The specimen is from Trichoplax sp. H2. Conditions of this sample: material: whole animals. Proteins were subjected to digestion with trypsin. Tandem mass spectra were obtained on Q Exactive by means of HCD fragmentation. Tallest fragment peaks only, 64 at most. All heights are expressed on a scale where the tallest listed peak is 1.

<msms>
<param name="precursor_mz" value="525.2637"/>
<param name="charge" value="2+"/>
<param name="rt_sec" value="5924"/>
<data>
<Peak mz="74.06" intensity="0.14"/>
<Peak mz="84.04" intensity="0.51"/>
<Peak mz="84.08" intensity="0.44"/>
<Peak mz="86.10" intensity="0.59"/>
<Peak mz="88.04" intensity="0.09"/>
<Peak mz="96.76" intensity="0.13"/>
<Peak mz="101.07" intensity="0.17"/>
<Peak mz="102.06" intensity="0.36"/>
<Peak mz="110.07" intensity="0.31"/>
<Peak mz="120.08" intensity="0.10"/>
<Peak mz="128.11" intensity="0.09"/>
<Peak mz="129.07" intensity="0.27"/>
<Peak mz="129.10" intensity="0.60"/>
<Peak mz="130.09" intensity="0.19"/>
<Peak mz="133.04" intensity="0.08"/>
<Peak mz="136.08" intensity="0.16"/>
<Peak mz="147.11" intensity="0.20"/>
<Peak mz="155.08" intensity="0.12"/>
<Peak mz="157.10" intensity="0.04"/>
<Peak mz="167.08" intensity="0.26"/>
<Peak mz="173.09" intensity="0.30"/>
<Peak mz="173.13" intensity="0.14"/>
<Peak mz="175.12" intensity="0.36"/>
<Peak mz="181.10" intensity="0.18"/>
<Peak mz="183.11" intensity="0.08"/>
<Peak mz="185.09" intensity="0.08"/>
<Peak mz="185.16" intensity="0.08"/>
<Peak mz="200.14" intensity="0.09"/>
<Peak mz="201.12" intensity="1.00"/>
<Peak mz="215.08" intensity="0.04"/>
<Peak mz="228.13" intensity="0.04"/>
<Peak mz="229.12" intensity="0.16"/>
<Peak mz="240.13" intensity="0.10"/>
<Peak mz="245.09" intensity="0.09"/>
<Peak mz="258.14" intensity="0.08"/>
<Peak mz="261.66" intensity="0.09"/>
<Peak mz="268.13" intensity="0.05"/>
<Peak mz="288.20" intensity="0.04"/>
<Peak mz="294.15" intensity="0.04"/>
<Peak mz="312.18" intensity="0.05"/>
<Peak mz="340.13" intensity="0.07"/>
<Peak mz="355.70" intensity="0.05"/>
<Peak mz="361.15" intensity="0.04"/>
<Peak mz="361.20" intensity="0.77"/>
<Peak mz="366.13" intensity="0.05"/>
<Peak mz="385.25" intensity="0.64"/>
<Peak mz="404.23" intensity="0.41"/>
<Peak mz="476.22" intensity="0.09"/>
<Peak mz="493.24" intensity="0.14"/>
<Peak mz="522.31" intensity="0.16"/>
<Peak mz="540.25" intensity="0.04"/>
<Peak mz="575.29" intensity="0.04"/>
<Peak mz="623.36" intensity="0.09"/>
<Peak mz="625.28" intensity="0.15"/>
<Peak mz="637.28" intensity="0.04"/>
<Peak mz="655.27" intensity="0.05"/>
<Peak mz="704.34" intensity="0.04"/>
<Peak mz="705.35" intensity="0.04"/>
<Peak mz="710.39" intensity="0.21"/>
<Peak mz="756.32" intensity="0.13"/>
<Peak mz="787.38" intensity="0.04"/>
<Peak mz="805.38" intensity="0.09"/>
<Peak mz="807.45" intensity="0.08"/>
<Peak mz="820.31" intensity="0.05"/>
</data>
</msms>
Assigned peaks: 175.12 -> y_1; 288.20 -> y_2; 385.25 -> y_3; 522.31 -> y_4; 261.66 -> y_4++; 623.36 -> y_5; 312.18 -> y_5++; 710.39 -> y_6; 355.70 -> y_6++; 807.45 -> y_7; 404.23 -> y_7++; 340.13 -> b_3; 84.04 -> a_1; 215.08 -> a_2; 74.06 -> imm. T; 86.10 -> imm. L/I; 101.07 -> imm. Q; 110.07 -> imm. H
Interpretation: [Gln->pyro-Glu]-QMPSTHPIR, probability 0.99
PTMs: cyclisation to pyroglutamate on the N-terminus
Monoisotopic mass: 1048.5124 Da
Explained intensity: 35%
Bonds covered: 7 of 8
Source protein: 14-3-3 domain-containing protein (TRIADDRAFT_63361, B3S468)
Neutral mass: 1048.513 Da
Order not fixed by the main ion series: Q1-M2